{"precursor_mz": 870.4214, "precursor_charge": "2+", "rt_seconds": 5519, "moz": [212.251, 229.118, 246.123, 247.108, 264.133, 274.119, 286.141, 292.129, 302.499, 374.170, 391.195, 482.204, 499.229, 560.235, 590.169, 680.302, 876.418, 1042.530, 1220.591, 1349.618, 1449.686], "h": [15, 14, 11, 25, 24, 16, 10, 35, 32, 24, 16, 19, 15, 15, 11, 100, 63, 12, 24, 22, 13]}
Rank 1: QYVEGSSIPVPTHYY
Est. probability: 90%
Mods: none
Precursor mass error: +4.6 ppm
Bonds covered: 6 of 14
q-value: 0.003
Source protein: Autotaxin (ENPP2, Q13822)
Location: 755-769
Species: Homo sapiens
Measured neutral mass: 1738.828 Da
Stretches of unproven order: Q1-Y2, G5-I8, P9-V10, P11-T12, H13-Y15
Peak identities: [(229.118, "int. VE"), (264.133, "a(2)+"), (274.119, "b(2)-H2O+"), (286.141, "int. VEG"), (292.129, "b(2)+"), (374.170, "b(3)-NH3+"), (391.195, "b(3)+"), (482.204, "y(3)+"), (499.229, "int. PTHY"), (560.235, "b(5)-NH3+"), (680.302, "y(5)+"), (876.418, "y(7)+"), (1042.530, "b(10)-H2O+"), (1220.591, "y(11)+"), (1349.618, "y(12)+")]

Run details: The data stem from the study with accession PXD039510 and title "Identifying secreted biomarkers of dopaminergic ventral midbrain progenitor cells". The sample was prepared from Homo sapiens. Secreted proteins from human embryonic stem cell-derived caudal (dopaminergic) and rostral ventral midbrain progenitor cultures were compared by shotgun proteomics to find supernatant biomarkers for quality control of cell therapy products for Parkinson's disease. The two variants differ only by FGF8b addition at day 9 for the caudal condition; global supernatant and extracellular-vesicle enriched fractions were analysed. Experimental condition: method: label-free LC-MS/MS, Q Exactive HF-X. Protease used: trypsin. Fragmentation by HCD.